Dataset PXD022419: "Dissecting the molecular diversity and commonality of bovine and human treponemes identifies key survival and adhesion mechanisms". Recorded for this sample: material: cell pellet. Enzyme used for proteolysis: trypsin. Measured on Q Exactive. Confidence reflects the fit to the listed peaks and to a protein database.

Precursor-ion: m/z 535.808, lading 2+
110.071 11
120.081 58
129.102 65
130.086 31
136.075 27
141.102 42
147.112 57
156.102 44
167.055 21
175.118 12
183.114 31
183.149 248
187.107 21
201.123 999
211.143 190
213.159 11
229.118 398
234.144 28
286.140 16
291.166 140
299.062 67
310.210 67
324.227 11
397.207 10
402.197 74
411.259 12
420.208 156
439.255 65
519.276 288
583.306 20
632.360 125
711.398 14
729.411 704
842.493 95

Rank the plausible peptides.
DILPIVEGSK
Reliability: 99%

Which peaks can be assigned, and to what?
y1-H2O = 129.102; y1-NH3 = 130.086; y1 = 147.112; internal LP-CO = 183.149; a2 = 201.123; internal LP = 211.143; internal IV = 213.159; b2 = 229.118; y2 = 234.144; internal VEG = 286.140; y3 = 291.166; internal PIV = 310.210; internal ILP = 324.227; y4-H2O = 402.197; a4 = 411.259; y4 = 420.208; b4 = 439.255; y5 = 519.276; internal PIVEGS = 583.306; y6 = 632.360; y7-H2O = 711.398; y7 = 729.411; y8 = 842.493

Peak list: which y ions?
y1, y2, y3, y4, y5, y6, y7 and y8.

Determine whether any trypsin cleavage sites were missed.
No.

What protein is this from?
ATP-dependent protease ATPase subunit HslU (hslU, A0A7W8G877, Treponema ruminis), residues 327 to 336; number of other genes with the same peptide: 1.